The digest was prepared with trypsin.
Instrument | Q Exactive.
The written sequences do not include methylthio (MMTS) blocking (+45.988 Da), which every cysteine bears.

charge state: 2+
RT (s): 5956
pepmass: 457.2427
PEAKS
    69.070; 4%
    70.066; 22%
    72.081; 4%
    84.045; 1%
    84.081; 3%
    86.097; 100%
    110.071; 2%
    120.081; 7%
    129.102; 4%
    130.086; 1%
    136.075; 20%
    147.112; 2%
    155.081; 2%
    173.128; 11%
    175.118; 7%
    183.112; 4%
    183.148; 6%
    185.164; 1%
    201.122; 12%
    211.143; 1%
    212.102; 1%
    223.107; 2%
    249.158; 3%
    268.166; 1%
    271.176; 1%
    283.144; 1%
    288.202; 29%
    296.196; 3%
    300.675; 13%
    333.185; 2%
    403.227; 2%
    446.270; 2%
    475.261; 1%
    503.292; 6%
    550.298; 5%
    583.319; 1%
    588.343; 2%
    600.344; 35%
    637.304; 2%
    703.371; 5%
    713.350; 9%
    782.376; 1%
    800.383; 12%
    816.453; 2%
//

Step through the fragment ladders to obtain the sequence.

The precursor ion at m/z 457.2427 carries charge 2+, so its neutral mass is 912.471 Da.

With water plus a proton (19.018) as the starting point, the y ladder from the C-terminus reads:
y1 175.118: +156.100 = R
y2 288.202: +113.084 = L/I
y3 403.227: +115.025 = D
y4 550.298: +147.071 = F
y5 713.350: +163.052 = Y
y6 800.383: +87.033 = S
Taking the last y ion from MH+ leaves 113.10 = L/I

Result: ISYFDIR, 912.471 Da (calculated). The steps do not tell L from I, so the letters chosen there are not shown by the ladders.

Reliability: 0.99
Peak assignments: 175.118: y1, 288.202: y2, 403.227: y3, 550.298: y4, 713.350: y5, 800.383: y6, 201.122: b2, 271.176: y2-NH3, 782.376: y6-H2O, 183.112: b2-H2O, 173.128: a2, 86.097: immonium L/I, 120.081: immonium F, 136.075: immonium Y